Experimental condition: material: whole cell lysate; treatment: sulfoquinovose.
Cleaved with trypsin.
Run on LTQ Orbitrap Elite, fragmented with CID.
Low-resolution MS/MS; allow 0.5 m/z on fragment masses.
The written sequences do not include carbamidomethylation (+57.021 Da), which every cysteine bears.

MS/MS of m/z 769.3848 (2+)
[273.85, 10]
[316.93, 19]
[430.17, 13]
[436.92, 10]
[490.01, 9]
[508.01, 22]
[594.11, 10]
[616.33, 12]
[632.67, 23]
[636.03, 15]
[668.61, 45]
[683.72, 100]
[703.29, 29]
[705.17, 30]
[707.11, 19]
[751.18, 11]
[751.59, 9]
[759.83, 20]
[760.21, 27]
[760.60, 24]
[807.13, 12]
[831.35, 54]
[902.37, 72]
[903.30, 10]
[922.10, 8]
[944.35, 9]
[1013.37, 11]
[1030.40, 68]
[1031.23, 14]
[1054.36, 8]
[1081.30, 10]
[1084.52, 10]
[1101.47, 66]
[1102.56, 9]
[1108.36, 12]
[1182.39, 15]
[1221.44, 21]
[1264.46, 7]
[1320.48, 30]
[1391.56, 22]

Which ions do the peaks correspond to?
430.17 → y4
616.33 → y5 +W
703.29 → y6 +S
831.35 → y7 +Q
902.37 → y8 +A
1030.40 → y9 +Q
1101.47 → y10 +A
1264.46 → y11 +Y
632.67 → y11++
668.61 → y12++ +A
273.85 → b3 +SDA
436.92 → b4 +Y
508.01 → b5 +A
636.03 → b6 +Q
707.11 → b7 +A
922.10 → b9 +QS
1108.36 → b10 +W
1221.44 → b11 +L
1320.48 → b12 +V
1391.56 → b13 +A
1013.37 → y9-NH3
1084.52 → y10-NH3
490.01 → b5-H2O
760.21 → precursor-H2O++
903.30 → y8 iso1
1031.23 → y9 iso1
1102.56 → y10 iso1

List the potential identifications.
SDAYAQAQSWLVAK (confidence 0.99)

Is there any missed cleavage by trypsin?
None.

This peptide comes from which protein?
Phosphatidic acid phosphatase type 2/haloperoxidase domain-containing protein (A4A59_02605, A0A154IGB8, Rhizobium leguminosarum), residues 334 to 347; the same sequence is also encoded elsewhere (other genes: 3).

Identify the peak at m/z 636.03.
The ion observed at m/z 636.03 is b6. It represents the first 6 residues (SDAYAQ), charge 1+.

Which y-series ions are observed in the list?
y4, y5, y6, y7, y8, y9, y10, y11 and y12.